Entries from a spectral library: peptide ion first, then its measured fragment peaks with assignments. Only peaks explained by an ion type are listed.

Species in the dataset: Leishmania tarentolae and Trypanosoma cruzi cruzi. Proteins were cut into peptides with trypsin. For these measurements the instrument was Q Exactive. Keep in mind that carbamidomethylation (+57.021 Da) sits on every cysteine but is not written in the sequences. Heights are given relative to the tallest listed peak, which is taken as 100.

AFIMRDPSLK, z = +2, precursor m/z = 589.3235
84.081 26 immonium K-NH3
86.097 61 immonium L/I
101.108 3 immonium K
120.081 27 immonium F
129.102 34 y1-H2O
130.086 31 y1-NH3
147.113 50 y1
167.081 6 PS-H2O internal
185.092 7 PS internal
191.118 35 a2
219.113 24 b2
242.186 3 y2-H2O
260.197 19 y2
280.165 9 PSL-H2O internal
298.177 8 PSL internal
329.218 4 y3-H2O
332.195 6 b3
347.228 10 y3
403.175 2 MRD internal
426.271 10 y4-H2O
444.282 90 y4
516.259 4 IMRD internal
619.340 4 b5
715.411 3 y6
717.342 2 b6-NH3
734.366 100 b6
828.438 2 y7-H2O
829.417 4 y7-NH3
831.427 3 b7
846.449 14 y7
890.451 4 a8
900.435 6 b8-H2O
918.449 16 b8
942.510 2 y8-NH3
959.537 14 y8
1003.540 17 a9
1031.536 11 b9
Estimated probability: 99%

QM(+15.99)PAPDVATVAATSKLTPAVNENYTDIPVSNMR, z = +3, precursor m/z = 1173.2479
258.090 18 b2-H2O
259.074 24 b2-NH3
276.101 54 b2
284.159 14 PVS internal
312.156 27 PDV internal
356.127 26 b3-NH3
381.176 26 PAPD internal
383.192 24 APDV internal
426.181 17 b4-H2O
427.164 29 b4-NH3
444.192 13 b4
480.245 22 PAPDV internal
484.239 8 PDVAT internal
507.235 11 y4
551.281 24 PAPDVA internal
703.356 84 y6
790.413 8 b16-H2O++
816.441 51 y7
840.937 8 b17-H2O++
931.468 11 y8
1032.515 22 y9
1081.549 11 y19++
1167.247 32 precursor-H2O+++
1195.570 10 y10
1246.621 15 y23++
1309.617 18 y11
1346.680 14 y25++
1382.214 15 y26++
1431.737 12 y27++
1438.663 10 y12
1529.263 11 y29-NH3++
1537.778 69 y29++
1552.708 34 y13
1597.824 27 b16
1621.824 87 y31++
1651.779 12 y14
1819.865 100 y16
1920.923 34 y17
2034.001 25 y18
Estimated probability: 99%

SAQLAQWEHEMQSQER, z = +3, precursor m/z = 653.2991
141.066 4 b2-H2O
157.134 5 LA-CO internal
158.092 4 y1-NH3
159.077 100 b2
159.091 17 immonium W
175.119 31 y1
185.129 7 LA internal
200.103 55 AQ internal
214.155 27 QL-CO internal
239.114 4 EH-CO internal
242.150 15 QL internal
249.098 8 EH-H2O internal
259.141 7 a3
267.109 16 EH internal
269.125 8 b3-H2O
287.135 85 b3
298.117 5 WE-H2O internal
304.161 10 y2
313.187 34 AQL internal
315.146 5 QW internal
316.129 8 WE internal
378.139 3 EHE-H2O internal
382.207 5 b4-H2O
386.183 10 AQW internal
396.152 4 EHE internal
400.220 17 b4
426.180 3 QWE-H2O internal
432.220 8 y3
444.186 5 QWE internal
453.187 6 WEH internal
471.260 6 b5
499.267 3 LAQW internal
515.223 6 AQWE internal
519.252 38 y4
522.730 36 y8++
578.251 3 y9-H2O++
582.229 4 WEHE internal
587.252 6 y9++
629.301 5 y5-H2O
647.311 33 y5
671.776 9 y10-NH3++
680.289 29 y10++
735.319 15 y11-H2O++
735.811 30 y11-NH3++
744.319 10 y11++
770.830 3 y12-H2O++
778.351 62 y6
779.839 65 y12++
827.876 5 b14++
836.380 36 y13++
883.386 4 b15-H2O++
891.403 5 y14-H2O++
891.900 32 y14-NH3++
900.416 5 y14++
907.392 59 y7
1044.452 76 y8
1155.489 6 y9-H2O
1173.494 43 y9
1359.572 26 y10
1487.624 4 y11
1558.657 4 y12
Estimated probability: 99%

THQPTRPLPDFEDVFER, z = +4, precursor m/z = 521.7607
175.119 26 y1
239.114 79 b2
304.163 21 y2
367.173 55 b3
451.230 100 y3
466.256 16 b8++
550.297 47 y4
572.298 68 b10++
645.836 27 b11++
665.321 70 y5
794.368 21 y6
Estimated probability: 99%

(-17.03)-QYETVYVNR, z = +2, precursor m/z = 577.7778
84.045 16 a1
87.056 6 immonium N
101.072 4 immonium Q
102.055 32 immonium E
112.087 7 immonium R-NH3
136.076 21 immonium Y
173.128 26 TV-CO internal
175.119 26 y1
201.124 5 TV internal
213.087 26 ET-H2O internal
231.099 6 ET internal
247.108 40 a2
272.135 11 y2-NH3
275.102 26 b2
289.162 19 y2
371.201 4 y3-NH3
388.231 28 y3
404.145 13 b3
487.183 36 b4-H2O
505.194 14 b4
534.269 5 y4-NH3
551.294 100 y4
586.248 7 b5-H2O
604.259 3 b5
650.360 23 y5
751.412 22 y6
Estimated probability: 99%